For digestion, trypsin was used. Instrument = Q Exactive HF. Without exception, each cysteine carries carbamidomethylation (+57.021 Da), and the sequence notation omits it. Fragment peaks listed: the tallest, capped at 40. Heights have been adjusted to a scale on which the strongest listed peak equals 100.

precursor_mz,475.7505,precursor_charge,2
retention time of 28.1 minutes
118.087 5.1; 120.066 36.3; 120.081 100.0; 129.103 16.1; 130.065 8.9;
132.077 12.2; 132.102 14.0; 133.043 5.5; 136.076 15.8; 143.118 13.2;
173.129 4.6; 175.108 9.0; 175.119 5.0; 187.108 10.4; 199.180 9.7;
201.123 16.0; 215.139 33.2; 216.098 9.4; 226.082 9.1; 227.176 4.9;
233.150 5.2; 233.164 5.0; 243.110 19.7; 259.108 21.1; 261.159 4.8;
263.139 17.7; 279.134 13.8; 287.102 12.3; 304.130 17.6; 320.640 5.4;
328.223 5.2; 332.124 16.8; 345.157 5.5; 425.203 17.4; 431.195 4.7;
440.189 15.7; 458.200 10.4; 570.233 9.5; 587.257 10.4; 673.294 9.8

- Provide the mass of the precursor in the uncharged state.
  From (m/z − 1.00728) × 2 we get 949.486 Da.

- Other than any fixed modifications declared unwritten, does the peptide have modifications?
  No, none.

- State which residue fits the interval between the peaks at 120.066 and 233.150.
  Spacing 113.084 -> leucine or isoleucine (L/I), residue mass 113.084.

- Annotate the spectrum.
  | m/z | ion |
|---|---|
| 120.081 | imm. F |
| 120.066 | y1 |
| 215.139 | y2-18 |
| 243.110 | b2 |
| 440.189 | b4-18 |
| 587.257 | b5-18 |
| 458.200 | b4 |
| 199.180 | int. LL-28 |
| 216.098 | int. NT |
| 226.082 | b2-17 |
| 233.150 | y2 |
| 328.223 | y3-18 |
| 233.164 | int. FL-28 |
| 227.176 | int. LL |
| 261.159 | int. FL |

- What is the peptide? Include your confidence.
  NQNTFLLT (confidence 0.98)

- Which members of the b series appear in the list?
  b2 and b4.

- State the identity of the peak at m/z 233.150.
  m/z 233.150 is labelled y2, which refers to the last 2 residues (LT), charge 1+.

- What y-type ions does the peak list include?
  y1 and y2.